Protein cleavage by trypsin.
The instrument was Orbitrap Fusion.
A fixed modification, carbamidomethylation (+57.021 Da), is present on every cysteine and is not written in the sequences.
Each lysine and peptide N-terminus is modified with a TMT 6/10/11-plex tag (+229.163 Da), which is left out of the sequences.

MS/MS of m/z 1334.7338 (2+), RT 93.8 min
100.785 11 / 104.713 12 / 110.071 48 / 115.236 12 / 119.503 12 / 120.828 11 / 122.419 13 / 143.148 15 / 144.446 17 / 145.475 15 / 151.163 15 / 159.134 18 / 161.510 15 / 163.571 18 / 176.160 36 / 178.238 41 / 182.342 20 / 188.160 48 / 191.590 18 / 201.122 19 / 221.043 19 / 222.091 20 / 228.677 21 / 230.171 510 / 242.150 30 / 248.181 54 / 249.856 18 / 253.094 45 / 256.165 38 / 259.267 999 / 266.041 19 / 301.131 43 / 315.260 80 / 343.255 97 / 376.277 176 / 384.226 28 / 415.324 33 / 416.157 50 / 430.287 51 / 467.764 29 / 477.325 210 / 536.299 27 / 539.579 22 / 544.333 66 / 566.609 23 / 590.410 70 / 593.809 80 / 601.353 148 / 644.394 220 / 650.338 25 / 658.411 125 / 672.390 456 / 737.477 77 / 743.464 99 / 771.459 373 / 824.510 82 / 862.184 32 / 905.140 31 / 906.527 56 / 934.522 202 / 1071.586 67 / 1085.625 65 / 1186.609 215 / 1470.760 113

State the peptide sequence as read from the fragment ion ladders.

In neutral form, the 2+ precursor at m/z 1334.7338 has a mass of 2667.453 Da.

y series, C-terminal residue first, counted from water plus a proton (19.018):
y1 376.277: +357.259 = K(+229.16)
y2 477.325: +101.048 = T
y3 590.410: +113.085 = L/I
y4 737.477: +147.067 = F
y5 824.510: +87.033 = S
y7 1085.625: +261.115 = a gap consistent with F + N
From the end of the y ladder to the whole peptide (MH+): 1582.84 = an unresolved gap

b ladder (N-terminus first), start = proton (1.007):
b1 343.255: +342.248 = L/I with the terminal +229.16
b2 430.287: +87.032 = S
b(n) 544.333: +114.046 = a gap consistent with N, or G + G
b(n) 601.353: +57.020 = G
b(n) 672.390: +71.037 = A
b(n) 771.459: +99.069 = V
b(n) 934.522: +163.063 = Y
b(n) 1071.586: +137.064 = H
b(n) 1186.609: +115.023 = D
b(n) 1470.760: +284.151 = a gap consistent with Q + R

Between the cleavages of b 1470.760 and y 1085.625, by the precursor mass: 113.08 = L/I

The steps fix LS<gap 114.046>GAVYHD<gap 284.151>L<gap 261.115>SFLTK, where a mass stands for residues that they leave open. L = Leu or Ile.

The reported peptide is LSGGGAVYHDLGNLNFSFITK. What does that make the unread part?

114.046 Da is GG, whose residues add up to 114.043.
284.151 Da is LGN, whose residues add up to 284.148.
261.115 Da is NF, whose residues add up to 261.111.
Peptide mass: 2667.443 Da (calculated).

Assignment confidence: very high
Explained peaks: 110.071 = imm. H, 230.171 = whole tag, 253.094 = int(HD), 301.131 = int(YH), 315.260 = a1+, 343.255 = b1+, 376.277 = y1+, 416.157 = int(YHD), 430.287 = b2+, 477.325 = y2+, 544.333 = b4+, 590.410 = y3+, 593.809 = b10++, 601.353 = b5+, 644.394 = a6+, 672.390 = b6+, 737.477 = y4+, 743.464 = a7+, 771.459 = b7+, 824.510 = y5+, 906.527 = a8+, 934.522 = b8+, 1071.586 = b9+, 1085.625 = y7+, 1186.609 = b10+, 1470.760 = b13+